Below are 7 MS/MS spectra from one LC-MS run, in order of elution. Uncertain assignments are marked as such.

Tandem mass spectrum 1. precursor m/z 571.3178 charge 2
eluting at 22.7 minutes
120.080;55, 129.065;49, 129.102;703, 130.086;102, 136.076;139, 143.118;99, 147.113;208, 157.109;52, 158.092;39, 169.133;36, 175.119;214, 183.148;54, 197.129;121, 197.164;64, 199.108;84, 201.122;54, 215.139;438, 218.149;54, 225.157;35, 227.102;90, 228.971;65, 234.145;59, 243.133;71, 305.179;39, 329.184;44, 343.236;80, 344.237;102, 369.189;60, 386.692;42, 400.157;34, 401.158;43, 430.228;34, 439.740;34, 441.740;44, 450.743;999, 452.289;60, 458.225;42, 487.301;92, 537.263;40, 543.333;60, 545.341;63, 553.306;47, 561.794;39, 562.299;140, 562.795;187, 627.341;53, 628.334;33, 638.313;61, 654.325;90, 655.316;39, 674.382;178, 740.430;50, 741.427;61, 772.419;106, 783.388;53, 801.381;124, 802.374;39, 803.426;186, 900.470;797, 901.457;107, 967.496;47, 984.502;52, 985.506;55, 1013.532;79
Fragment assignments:
ion	m/z
y1 +K	147.113
y2 +S	234.145
y3 +A	305.179
y5 +TM	537.263
y6 +T	638.313
y7 +Y	801.381
y9 +IV	1013.532
y1-H2O	129.102
y1-NH3	130.086
b2-NH3	225.157
prec-NH3²⁺	562.795
imm Y	136.076
Ranked matches:
* KIVYTTMASK (near certain, 99%)

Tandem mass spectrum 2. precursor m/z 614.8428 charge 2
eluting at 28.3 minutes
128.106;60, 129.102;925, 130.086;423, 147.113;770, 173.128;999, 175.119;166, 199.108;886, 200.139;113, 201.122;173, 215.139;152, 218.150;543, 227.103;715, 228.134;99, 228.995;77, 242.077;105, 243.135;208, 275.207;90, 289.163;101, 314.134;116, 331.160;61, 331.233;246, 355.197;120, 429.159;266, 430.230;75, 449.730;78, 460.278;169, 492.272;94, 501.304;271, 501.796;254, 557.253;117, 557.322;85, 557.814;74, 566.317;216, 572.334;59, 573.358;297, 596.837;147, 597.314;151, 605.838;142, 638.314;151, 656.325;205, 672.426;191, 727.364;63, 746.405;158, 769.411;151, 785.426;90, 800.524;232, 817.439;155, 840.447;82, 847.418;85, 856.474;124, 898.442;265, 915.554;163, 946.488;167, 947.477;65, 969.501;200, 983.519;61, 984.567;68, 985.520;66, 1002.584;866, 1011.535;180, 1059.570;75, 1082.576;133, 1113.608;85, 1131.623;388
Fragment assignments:
ion	m/z
y1 +K	147.113
y2 +A	218.150
y3 +L	331.233
y4 +E	460.278
y5 +I	573.358
y6 +V	672.426
y7 +K	800.524
y8 +D	915.554
y9 +S	1002.584
y9²⁺	501.796
y10 +E	1131.623
y10²⁺	566.317
b2 +PE	227.103
b3 +S	314.134
b4 +D	429.159
b5 +K	557.253
b6 +V	656.325
b7 +I	769.411
b8 +E	898.442
b8²⁺	449.730
b9 +L	1011.535
b10 +A	1082.576
y1-H2O	129.102
y1-NH3	130.086
y2-H2O	200.139
y2-NH3	201.122
y9-H2O	984.567
y10-H2O	1113.608
b6-H2O	638.314
a2	199.108
prec-H2O²⁺	605.838
int(IE-CO)	215.139
int(IE)	243.135
int(SDK)	331.160
int(SDKV)	430.230
Ranked matches:
* PESDKVIELAK (near certain, 99%)

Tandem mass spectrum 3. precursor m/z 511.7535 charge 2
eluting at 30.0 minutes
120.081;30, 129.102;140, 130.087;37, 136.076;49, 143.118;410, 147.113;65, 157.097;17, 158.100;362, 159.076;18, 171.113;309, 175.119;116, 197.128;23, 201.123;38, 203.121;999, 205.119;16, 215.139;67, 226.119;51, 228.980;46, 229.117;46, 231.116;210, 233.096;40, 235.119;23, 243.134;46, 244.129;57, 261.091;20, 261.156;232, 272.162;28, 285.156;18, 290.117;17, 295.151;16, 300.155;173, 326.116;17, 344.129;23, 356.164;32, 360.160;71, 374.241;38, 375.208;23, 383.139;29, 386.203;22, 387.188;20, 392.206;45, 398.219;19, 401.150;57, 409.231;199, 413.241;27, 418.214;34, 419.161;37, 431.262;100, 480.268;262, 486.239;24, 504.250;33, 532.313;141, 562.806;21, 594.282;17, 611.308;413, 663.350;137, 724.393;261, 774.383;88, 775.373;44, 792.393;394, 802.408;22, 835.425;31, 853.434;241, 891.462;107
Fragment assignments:
ion	m/z
y1 +K	147.113
y2 +N	261.156
y3 +I	374.241
y4 +G	431.262
y5 +T	532.313
y6 +M	663.350
y7 +E	792.393
y8 +V	891.462
b2 +MV	231.116
b3 +E	360.160
y1-H2O	129.102
y1-NH3	130.087
y2-NH3	244.129
y7-H2O	774.383
y7-NH3	775.373
a2	203.121
int(GI-CO)	143.118
int(TG)	159.076
int(GI)	171.113
int(VE-CO)	201.123
int(VE)	229.117
int(MT)	233.096
int(EM)	261.091
int(TGI)	272.162
int(GIN)	285.156
int(MTG)	290.117
int(TGIN)	386.203
int(EMTG)	419.161
Ranked matches:
* MVEMTGINK (near certain, 99%)

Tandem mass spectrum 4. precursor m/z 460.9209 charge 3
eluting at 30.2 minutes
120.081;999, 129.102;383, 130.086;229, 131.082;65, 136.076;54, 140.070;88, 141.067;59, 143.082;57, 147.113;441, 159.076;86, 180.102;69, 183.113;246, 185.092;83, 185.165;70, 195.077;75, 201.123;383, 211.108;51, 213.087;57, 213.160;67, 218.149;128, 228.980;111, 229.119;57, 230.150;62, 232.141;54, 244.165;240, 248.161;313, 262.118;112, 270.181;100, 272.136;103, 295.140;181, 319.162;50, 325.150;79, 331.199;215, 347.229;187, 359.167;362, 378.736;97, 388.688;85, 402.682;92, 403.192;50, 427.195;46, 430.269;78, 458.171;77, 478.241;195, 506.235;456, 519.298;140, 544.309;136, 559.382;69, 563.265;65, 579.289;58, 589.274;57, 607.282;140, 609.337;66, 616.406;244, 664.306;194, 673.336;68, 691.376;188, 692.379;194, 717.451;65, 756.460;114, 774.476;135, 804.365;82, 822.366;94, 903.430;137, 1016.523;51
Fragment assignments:
ion	m/z
y1 +K	147.113
y2 +T	248.161
y3 +V	347.229
y5 +VI	559.382
y6 +G	616.406
y7 +T	717.451
y8 +G	774.476
b2 +RD	272.136
b3 +S	359.167
b4 +F	506.235
b5 +T	607.282
b6 +G	664.306
y1-H2O	129.102
y1-NH3	130.086
y2-H2O	230.150
y8-H2O	756.460
y8-H2O²⁺	378.736
b5-H2O	589.274
b5-H2O²⁺	295.140
b8-H2O	804.365
b8-H2O²⁺	402.682
b9-H2O	903.430
b10-H2O	1016.523
a4	478.241
a5	579.289
int(TG-CO)	131.082
int(TG-H2O)	141.067
int(TG)	159.076
int(VT-H2O)	183.113
int(VI-CO)	185.165
int(VT)	201.123
int(VI)	213.160
int(GVI)	270.181
imm F	120.081
Ranked matches:
* RDSFTGTGVIVTK (near certain, 99%)

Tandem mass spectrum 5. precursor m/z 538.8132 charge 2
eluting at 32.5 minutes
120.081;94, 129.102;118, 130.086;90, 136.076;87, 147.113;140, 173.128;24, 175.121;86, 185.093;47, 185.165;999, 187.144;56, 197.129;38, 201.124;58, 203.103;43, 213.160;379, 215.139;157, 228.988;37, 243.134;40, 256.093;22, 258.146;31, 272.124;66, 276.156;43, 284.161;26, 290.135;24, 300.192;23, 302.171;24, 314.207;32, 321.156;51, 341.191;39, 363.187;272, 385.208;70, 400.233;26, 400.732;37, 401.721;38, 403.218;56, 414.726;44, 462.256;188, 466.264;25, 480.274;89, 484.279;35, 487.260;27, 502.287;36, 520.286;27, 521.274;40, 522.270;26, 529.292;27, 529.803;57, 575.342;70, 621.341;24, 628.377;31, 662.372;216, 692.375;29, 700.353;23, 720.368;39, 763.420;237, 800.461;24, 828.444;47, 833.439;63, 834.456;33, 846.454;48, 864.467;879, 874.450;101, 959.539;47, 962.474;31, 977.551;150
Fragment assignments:
ion	m/z
y1 +K	147.113
y2 +E	276.156
y3 +S	363.187
y4 +V	462.256
y5 +I	575.342
y6 +S	662.372
y7 +T	763.420
y8 +T	864.467
y9 +L	977.551
b2 +VL	213.160
b3 +T	314.207
b5 +TS	502.287
y1-H2O	129.102
y1-NH3	130.086
y2-H2O	258.146
y8-H2O	846.454
y9-H2O	959.539
y9-H2O²⁺	480.274
b5-H2O	484.279
a2	185.165
prec-H2O²⁺	529.803
int(SI-CO)	173.128
int(TT-H2O)	185.093
int(LT-CO)	187.144
int(LT-H2O)	197.129
int(SI)	201.124
int(TT)	203.103
int(LT)	215.139
int(TTS-H2O)	272.124
int(TSI-H2O)	284.161
int(TTS)	290.135
int(SIV)	300.192
int(TSI)	302.171
int(LTTS)	403.218
Ranked matches:
* VLTTSIVSEK (near certain, 99%)

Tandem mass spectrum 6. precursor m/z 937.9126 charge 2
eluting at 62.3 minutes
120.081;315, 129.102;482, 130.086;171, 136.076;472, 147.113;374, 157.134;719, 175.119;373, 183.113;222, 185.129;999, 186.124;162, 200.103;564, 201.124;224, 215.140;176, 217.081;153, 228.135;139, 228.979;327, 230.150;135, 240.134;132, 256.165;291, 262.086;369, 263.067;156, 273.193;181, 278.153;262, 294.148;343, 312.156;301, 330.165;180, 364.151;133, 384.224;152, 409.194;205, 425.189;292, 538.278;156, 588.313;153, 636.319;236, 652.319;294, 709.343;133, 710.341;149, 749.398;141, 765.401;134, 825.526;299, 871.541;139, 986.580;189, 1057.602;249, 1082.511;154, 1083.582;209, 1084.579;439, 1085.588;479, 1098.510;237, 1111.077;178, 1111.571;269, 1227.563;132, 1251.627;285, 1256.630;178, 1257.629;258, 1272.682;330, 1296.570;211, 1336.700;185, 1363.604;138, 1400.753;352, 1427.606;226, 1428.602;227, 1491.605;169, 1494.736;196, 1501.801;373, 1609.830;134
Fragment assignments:
ion	m/z
y1 +K	147.113
y2 +M	278.153
y3 +M[+15.9949]	425.189
y4 +L	538.278
y5 +N	652.319
y6 +I	765.401
y9 +DSM	1098.510
y12 +MDM[+15.9949]	1491.605
b2 +AL	185.129
b3 +A	256.165
b4 +Q	384.224
y1-H2O	129.102
y1-NH3	130.086
y11-CH4SO	1296.570
y12-CH4SO	1427.606
a2	157.134
y12-CH4SO+i	1428.602
Ranked matches:
* ALAQMDM[+15.9949]DSMINLM[+15.9949]MK (long shot, 35%)
* ALAQMDM[+15.9949]DSMINLMM[+15.9949]K (long shot, 30%)
* ALAQM[+15.9949]DMDSMINLM[+15.9949]MK (long shot, 15%)
* ALAQM[+15.9949]DMDSMINLMM[+15.9949]K (long shot, 10%)
These differ only in where the modification sits.
Another precursor seems to contribute: NM[+15.9949]ITGASQADAAILAVSAR [z=2] - y1 175.119, b2 262.086, y9 871.541, y11 1057.602, y15 1400.753, y16 1501.801

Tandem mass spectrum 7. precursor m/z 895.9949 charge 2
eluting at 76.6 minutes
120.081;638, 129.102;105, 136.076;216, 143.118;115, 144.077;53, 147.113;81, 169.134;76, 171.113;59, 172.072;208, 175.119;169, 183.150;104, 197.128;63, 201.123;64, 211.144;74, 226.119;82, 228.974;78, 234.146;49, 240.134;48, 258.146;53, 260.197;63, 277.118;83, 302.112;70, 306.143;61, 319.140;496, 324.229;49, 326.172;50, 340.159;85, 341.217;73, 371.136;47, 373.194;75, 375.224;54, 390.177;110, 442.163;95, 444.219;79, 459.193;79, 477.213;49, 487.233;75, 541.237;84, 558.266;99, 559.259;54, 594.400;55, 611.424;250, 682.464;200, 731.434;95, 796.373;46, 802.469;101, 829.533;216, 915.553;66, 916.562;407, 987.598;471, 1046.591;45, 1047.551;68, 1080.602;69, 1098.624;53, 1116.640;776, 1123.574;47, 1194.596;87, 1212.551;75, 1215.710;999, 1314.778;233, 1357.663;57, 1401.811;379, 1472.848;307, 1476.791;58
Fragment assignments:
ion	m/z
y1 +R	175.119
y5	611.424
y6 +A	682.464
y7 +F	829.533
y8 +S	916.562
y9 +A	987.598
y10 +E	1116.640
y11 +V	1215.710
y12 +V	1314.778
y13 +S	1401.811
y14 +A	1472.848
b2 +NG	172.072
b3 +F	319.140
b4 +A	390.177
b5 +S	477.213
y5-NH3	594.400
y10-H2O	1098.624
b3-NH3	302.112
b6-H2O	558.266
a2	144.077
int(PI-CO)	183.150
int(PI)	211.144
int(ASV-H2O)	240.134
int(ASV)	258.146
int(FAS)	306.143
int(PIL)	324.229
imm F	120.081
Ranked matches:
* NGFASVVEASFAPILIR (near certain, 99%)

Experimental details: Conditions of this sample: organism: Metallosphaera javensis and Candidatus Micrarchaeota ARM-1; material: whole cells; treatment: co-culture with symbiont ARM-1. Proteins were proteolysed with trypsin. Spectra were acquired by HCD fragmentation; the instrument was Orbitrap Exploris 480.